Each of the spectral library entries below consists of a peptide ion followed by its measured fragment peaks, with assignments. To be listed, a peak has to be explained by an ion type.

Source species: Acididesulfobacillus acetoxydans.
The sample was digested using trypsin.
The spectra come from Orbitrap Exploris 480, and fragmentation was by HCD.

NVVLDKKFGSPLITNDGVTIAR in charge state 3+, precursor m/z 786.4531
120.082   9 <immonium F>
175.121   9 <y1>
183.151   7 <internal PL-CO>
186.125   98 <a2>
211.146   11 <internal PL>
214.120   74 <b2>
244.132   4 <internal DK>
246.158   6 <y2>
285.194   4 <a3>
313.189   38 <b3>
426.276   4 <b4>
460.290   16 <y4>
559.360   5 <y5>
616.381   43 <y6>
635.369   12 <y12++>
635.875   15 <y12++ isotope>
649.882   3 <b12++>
731.409   30 <y7>
780.445   5 <prec-H2O+++>
780.768   13 <prec-NH3+++>
797.500   4 <b7>
828.426   4 <y8-NH3>
844.980   9 <y16++>
845.455   46 <y8>
909.011   10 <y17++>
929.463   14 <y9-NH3>
944.571   4 <b8>
946.501   100 <y9>
966.524   14 <y18++>
1014.091   4 <y19-H2O++>
1014.565   6 <y19-NH3++>
1023.086   21 <y19++>
1059.586   34 <y10>
1063.610   5 <y20-H2O++>
1070.606   4 <b10-H2O>
1072.623   27 <y20++>
1088.619   14 <b10>
1172.682   7 <y11>
1269.728   15 <y12>
1356.757   4 <y13>
1411.836   5 <b13>
Confidence: 0.99

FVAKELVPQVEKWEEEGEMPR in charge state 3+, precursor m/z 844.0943
101.072   11 <immonium Q>
102.055   7 <immonium E>
120.082   28 <immonium F>
175.120   28 <y1>
219.151   37 <a2>
247.145   31 <b2>
272.173   10 <y2>
325.189   12 <internal VPQ>
454.230   10 <internal PQVE>
470.302   10 <internal KELV>
557.307   9 <b5-H2O>
575.317   12 <b5>
582.327   17 <internal PQVEK>
589.283   22 <y5>
688.403   16 <b6>
718.325   14 <y6>
762.054   11 <y19+++>
787.478   42 <b7>
838.090   21 <prec-H2O+++>
847.373   24 <y7>
872.409   100 <y14++>
921.948   17 <y15++>
976.418   32 <y8>
978.480   19 <y16++>
1034.013   11 <y17-H2O++>
1043.011   40 <y17++>
1107.040   10 <y18++>
1142.579   29 <y19++>
1162.492   52 <y9>
1290.591   23 <y10>
1419.627   17 <y11>
1743.832   10 <y14>
1744.833   13 <y14 isotope>
Confidence: 0.99

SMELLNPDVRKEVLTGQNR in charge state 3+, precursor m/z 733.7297
102.056   4 <immonium E>
104.054   5 <immonium M>
175.120   7 <y1>
191.086   51 <a2>
197.129   6 <internal LT-H2O>
215.139   6 <internal LT>
219.081   42 <b2>
228.136   9 <internal LN>
243.135   9 <internal EL>
330.112   4 <b3-H2O>
348.124   62 <b3>
374.175   4 <internal MEL>
433.211   4 <a4>
461.210   29 <b4>
474.241   8 <y4>
574.299   8 <b5>
575.295   10 <y5>
650.382   70 <y11++>
707.888   11 <y12++>
727.725   8 <prec-H2O+++>
728.051   9 <prec-NH3+++>
747.909   8 <y13-NH3++>
756.423   94 <y13++>
804.427   6 <b14-NH3++>
804.928   23 <y14-NH3++>
813.444   100 <y14++>
861.471   11 <y15-NH3++>
869.988   90 <y15++>
918.014   4 <y16-NH3++>
926.530   49 <y16++>
982.040   9 <y17-H2O++>
982.549   15 <y17-H2O++ isotope>
991.050   68 <y17++>
1056.575   4 <y18++>
Confidence: 0.99

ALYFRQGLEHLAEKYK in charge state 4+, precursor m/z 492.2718
102.056   8 <immonium E>
110.072   30 <immonium H>
120.082   16 <immonium F>
129.103   50 <y1-H2O>
130.087   11 <y1-NH3>
136.076   41 <immonium Y>
147.114   13 <y1>
157.134   69 <a2>
185.130   16 <b2>
310.180   9 <y2>
444.755   12 <y7++>
500.269   6 <y8-H2O++>
540.296   24 <y13+++>
594.654   75 <y14+++>
594.987   100 <y14+++ isotope>
632.348   17 <y15+++>
638.349   24 <y5>
751.440   14 <y6>
818.425   7 <b7-H2O>
888.509   6 <y7>
Confidence: 0.99